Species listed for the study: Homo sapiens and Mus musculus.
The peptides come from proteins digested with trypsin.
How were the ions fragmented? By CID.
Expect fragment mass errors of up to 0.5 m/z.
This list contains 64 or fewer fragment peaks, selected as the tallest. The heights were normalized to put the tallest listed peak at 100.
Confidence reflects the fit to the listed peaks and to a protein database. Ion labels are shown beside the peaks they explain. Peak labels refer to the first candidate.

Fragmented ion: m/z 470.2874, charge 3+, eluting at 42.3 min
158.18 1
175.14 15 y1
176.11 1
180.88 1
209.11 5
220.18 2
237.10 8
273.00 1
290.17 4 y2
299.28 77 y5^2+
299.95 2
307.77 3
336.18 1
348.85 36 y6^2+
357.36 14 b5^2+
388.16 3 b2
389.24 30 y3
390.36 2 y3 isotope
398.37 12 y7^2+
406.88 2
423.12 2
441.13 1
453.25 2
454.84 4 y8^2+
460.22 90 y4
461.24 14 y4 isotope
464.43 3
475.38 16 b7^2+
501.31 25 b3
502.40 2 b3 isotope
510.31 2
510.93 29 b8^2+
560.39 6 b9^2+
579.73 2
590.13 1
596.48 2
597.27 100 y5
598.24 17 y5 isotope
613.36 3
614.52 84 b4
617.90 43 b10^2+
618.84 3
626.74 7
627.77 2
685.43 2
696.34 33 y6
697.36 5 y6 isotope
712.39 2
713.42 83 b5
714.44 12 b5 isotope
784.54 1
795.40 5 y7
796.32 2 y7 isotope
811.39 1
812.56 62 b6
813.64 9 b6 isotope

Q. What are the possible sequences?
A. [TMT6plex]-SALLVVHAVDR
How sure: 0.99

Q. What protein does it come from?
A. Phosphatidylinositol-3,5-bisphosphate 3-phosphatase MTMR3 (Mtmr3, Q8K296, Mus musculus), residues 394 to 404.

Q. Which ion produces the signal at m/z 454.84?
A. The identity of the m/z 454.84 peak is y8^2+: the last 8 residues (LVVHAVDR), charge 2+.

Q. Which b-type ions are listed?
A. b2, b3, b4, b5, b6, b7, b8, b9 and b10.